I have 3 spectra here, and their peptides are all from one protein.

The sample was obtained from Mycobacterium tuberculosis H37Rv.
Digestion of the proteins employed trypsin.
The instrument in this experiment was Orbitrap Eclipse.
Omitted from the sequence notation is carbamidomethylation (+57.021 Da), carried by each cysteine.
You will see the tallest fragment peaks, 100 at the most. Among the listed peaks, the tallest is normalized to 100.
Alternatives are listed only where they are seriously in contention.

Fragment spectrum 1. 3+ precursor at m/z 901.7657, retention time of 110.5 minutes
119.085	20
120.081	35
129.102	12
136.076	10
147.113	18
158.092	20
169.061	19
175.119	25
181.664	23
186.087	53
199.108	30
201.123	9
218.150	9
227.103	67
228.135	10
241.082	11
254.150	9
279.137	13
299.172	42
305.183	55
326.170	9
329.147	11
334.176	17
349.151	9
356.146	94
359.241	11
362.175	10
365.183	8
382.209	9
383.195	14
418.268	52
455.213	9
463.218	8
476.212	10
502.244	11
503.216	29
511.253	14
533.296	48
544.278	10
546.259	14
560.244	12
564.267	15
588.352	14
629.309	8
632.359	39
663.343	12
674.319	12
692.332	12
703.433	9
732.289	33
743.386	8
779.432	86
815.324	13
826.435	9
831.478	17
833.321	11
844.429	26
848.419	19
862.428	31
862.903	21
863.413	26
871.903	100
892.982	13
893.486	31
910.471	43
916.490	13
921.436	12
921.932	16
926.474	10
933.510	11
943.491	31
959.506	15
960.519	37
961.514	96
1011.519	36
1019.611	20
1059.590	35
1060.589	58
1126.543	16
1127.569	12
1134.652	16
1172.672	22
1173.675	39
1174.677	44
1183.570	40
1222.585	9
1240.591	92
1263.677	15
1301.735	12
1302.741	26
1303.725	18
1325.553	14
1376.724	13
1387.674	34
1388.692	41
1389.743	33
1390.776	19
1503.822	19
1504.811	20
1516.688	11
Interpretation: GQLTEYGLVPEEFGGDTMFVDISAK
Reliability: 0.99
Matched peaks:
* 147.11 = y1
* 218.15 = y2
* 305.18 = y3
* 418.27 = y4
* 533.30 = y5
* 632.36 = y6
* 779.43 = y7
* 910.47 = y8
* 1011.52 = y9
* 1126.54 = y10
* 1183.57 = y11
* 1240.59 = y12
* 1387.67 = y13
* 1516.69 = y14
* 871.90 = y16(2+)
* 921.44 = y17(2+)
* 186.09 = b2
* 299.17 = b3
* 692.33 = b6
* 862.43 = b8
* 129.10 = y1-H2O
* 201.12 = y2-NH3
* 1222.59 = y12-H2O
* 862.90 = y16-H2O(2+)
* 169.06 = b2-NH3
* 382.21 = b4-H2O
* 383.20 = b4-NH3
* 511.25 = b5-H2O
* 674.32 = b6-H2O
* 844.43 = b8-H2O
* 943.49 = b9-H2O
* 158.09 = a2
* 199.11 = internal-PE-CO
* 227.10 = internal-PE
* 326.17 = internal-VPE
* 334.18 = internal-YGL
* 356.15 = internal-PEE
* 362.18 = internal-FVD
* 455.21 = internal-VPEE
* 463.22 = internal-EYGL
* 503.22 = internal-PEEF
* 120.08 = immonium F
* 136.08 = immonium Y
* 921.93 = y17(2+) M+1

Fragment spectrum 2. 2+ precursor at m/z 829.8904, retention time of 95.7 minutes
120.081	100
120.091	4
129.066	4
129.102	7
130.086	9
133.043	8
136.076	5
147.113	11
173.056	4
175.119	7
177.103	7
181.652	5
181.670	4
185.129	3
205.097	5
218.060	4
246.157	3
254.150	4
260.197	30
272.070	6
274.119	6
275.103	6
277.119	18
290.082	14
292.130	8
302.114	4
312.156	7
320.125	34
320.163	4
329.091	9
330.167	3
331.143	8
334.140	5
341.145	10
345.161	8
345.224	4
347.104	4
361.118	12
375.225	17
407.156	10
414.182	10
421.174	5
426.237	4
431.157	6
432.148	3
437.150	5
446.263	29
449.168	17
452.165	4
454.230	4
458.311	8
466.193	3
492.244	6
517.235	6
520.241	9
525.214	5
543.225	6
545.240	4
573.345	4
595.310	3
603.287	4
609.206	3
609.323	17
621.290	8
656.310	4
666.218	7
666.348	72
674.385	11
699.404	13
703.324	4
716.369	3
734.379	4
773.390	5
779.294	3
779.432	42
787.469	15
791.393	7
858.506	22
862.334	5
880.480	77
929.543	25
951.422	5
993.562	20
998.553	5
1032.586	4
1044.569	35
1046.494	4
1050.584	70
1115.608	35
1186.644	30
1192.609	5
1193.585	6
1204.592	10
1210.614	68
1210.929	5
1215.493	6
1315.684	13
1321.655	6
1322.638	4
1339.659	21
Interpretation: DGFECGLTLGYADIK
Reliability: 0.99
Matched peaks:
* 147.11 = y1
* 260.20 = y2
* 375.23 = y3
* 446.26 = y4
* 609.32 = y5
* 666.35 = y6
* 779.43 = y7
* 880.48 = y8
* 993.56 = y9
* 1050.58 = y10
* 1210.61 = y11
* 1339.66 = y12
* 173.06 = b2
* 320.13 = b3
* 449.17 = b4
* 666.22 = b6
* 129.10 = y1-H2O
* 130.09 = y1-NH3
* 1192.61 = y11-H2O
* 1193.59 = y11-NH3
* 1321.66 = y12-H2O
* 1322.64 = y12-NH3
* 302.11 = b3-H2O
* 431.16 = b4-H2O
* 862.33 = b8-H2O
* 292.13 = a3
* 421.17 = a4
* 177.10 = internal-GF-CO
* 205.10 = internal-GF
* 218.06 = internal-CG
* 272.07 = internal-EC-H2O
* 277.12 = internal-FE
* 290.08 = internal-EC
* 329.09 = internal-ECG-H2O
* 331.14 = internal-CGL
* 334.14 = internal-GFE
* 347.10 = internal-ECG
* 407.16 = internal-GYAD
* 437.15 = internal-FEC
* 120.08 = immonium F
* 133.04 = immonium C(cam)
* 136.08 = immonium Y
Apparently also in the isolation window: LACEAADAALTDLVAR [z=2] - y1 175.12, b2 185.13, y2 246.16, b3 345.16, y3 345.22, y4 458.31, b5 545.24, y6 674.39, y7 787.47, y8 858.51, y9 929.54, y10 1044.57, y11 1115.61, y12 1186.64, y13 1315.68

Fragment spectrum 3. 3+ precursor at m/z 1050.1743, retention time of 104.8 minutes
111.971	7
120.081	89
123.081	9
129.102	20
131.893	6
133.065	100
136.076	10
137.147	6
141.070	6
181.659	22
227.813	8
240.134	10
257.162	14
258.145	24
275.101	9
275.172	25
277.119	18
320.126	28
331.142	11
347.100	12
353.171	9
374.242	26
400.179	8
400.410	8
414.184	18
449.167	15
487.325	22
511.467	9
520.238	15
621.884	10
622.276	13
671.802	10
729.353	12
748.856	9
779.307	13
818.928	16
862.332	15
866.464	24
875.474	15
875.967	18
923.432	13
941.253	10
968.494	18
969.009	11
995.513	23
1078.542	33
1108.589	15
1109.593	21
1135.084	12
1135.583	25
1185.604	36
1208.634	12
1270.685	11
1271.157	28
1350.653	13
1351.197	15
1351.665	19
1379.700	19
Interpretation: DGFECGLTLGYADIKEGDVIESYELVQK
Reliability: 0.99
Matched peaks:
* 275.17 = y2
* 374.24 = y3
* 487.33 = y4
* 866.46 = y7
* 995.51 = y8
* 1108.59 = y9
* 1379.70 = y12
* 818.93 = y14(2+)
* 875.47 = y15(2+)
* 968.49 = y17(2+)
* 1078.54 = y19(2+)
* 1135.08 = y20(2+)
* 1185.60 = y21(2+)
* 1270.69 = y23(2+)
* 1350.65 = y24(2+)
* 320.13 = b3
* 449.17 = b4
* 779.31 = b7
* 129.10 = y1-H2O
* 257.16 = y2-H2O
* 258.15 = y2-NH3
* 862.33 = b8-H2O
* 277.12 = internal-FE
* 331.14 = internal-CGL
* 347.10 = internal-ECG
* 120.08 = immonium F
* 136.08 = immonium Y
* 1135.58 = y20(2+) M+1

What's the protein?
Translation initiation factor IF-2 (infB, P9WKK1).

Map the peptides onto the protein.
GQLTEYGLVPEEFGGDTMFVDISAK (523-547), DGFECGLTLGYADIK (870-884), DGFECGLTLGYADIKEGDVIESYELVQK (870-897).

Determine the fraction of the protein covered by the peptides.
6% of the protein: 53 of 900 residues.